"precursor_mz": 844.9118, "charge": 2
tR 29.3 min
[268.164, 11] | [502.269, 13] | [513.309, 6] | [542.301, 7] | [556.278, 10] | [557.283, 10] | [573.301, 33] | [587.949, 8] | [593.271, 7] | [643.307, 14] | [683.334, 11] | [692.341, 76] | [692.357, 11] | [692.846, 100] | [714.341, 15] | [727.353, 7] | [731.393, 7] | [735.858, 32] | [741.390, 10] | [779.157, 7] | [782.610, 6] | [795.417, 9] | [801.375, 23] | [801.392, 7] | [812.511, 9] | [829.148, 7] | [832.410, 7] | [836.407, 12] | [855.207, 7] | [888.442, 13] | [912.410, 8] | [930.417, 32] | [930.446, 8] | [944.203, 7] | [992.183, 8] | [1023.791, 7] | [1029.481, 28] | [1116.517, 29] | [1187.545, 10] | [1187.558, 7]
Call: AFSPVASVESASGETLH
Probability: 99%
PTMs: none
Molecular formula: C73H113N19O27
Calculated monoisotopic mass: 1687.8053 Da
Precursor error: +2.2 ppm
Species: Mus musculus
Measured neutral mass: 1687.809 Da
Matched peaks:
* 268.164 = int PVA
* 502.269 = b5
* 556.278 = y5
* 573.301 = b6
* 643.307 = y6
* 683.334 = y14-H2O 2+
* 692.341 = y14 2+
* 692.846 = y14 2+ isotope
* 714.341 = y7
* 735.858 = y15 2+
* 741.390 = b8-H2O
* 801.375 = y8
* 836.407 = parent-NH3 2+
* 888.442 = b9
* 912.410 = y9-H2O
* 930.417 = y9
* 1029.481 = y10
* 1116.517 = y11
* 1187.558 = y12

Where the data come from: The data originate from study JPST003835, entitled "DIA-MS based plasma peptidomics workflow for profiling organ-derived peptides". The sample material stems from Mus musculus. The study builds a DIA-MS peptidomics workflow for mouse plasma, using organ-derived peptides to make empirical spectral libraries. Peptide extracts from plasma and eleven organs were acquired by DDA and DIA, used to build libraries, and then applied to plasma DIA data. Experimental condition: material: kidney; extract: endogenous peptide extract. No protease was used to prepare these peptides. The mass spectrometer was timsTOF HT.